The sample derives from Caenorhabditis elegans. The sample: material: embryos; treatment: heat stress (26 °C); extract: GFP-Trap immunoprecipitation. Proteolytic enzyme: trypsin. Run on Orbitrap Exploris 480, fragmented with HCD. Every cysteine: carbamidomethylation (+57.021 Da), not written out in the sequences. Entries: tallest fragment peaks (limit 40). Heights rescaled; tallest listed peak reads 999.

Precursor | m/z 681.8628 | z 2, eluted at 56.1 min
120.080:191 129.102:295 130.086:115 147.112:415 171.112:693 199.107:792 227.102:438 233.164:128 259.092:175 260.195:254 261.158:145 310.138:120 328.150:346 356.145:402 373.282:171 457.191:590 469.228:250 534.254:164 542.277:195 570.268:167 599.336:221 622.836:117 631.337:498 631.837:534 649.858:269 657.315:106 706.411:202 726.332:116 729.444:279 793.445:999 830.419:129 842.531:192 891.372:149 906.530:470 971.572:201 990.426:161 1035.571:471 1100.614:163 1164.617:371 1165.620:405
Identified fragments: y1 (147.112), y2 (260.195), y3 (373.282), y6 (706.411), y7 (793.445), y8 (906.530), y9 (1035.571), y10 (1164.617), y11++ (631.337), b2 (199.107), b3 (328.150), b4 (457.191), b5 (570.268), b6 (657.315), b8 (891.372), y1-H2O (129.102), y1-NH3 (130.086), y7-CH4SO (729.444), y8-CH4SO (842.531), y9-CH4SO (971.572), y10-CH4SO (1100.614), y11-CH4SO++ (599.336), b3-H2O (310.138), b7-H2O (726.332), a2 (171.112), a5 (542.277), precursor-CH4SO++ (649.858), internal-PE (227.102), internal-EE (259.092), internal-PEE (356.145), internal-PEEI (469.228), y11++ isotope (631.837), y10 isotope (1165.620)
Leading candidate: TPEEISSM(+15.99)VLLK - 99%
Monoisotopic mass: 1361.7112 Da
Error: -0.1 ppm
Matched intensity: 91%
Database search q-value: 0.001
Protein: Heat shock protein hsp-1 (hsp-1, P09446)
Protein positions: 116-127
Species: Caenorhabditis elegans
Termini: one end was not made by the enzyme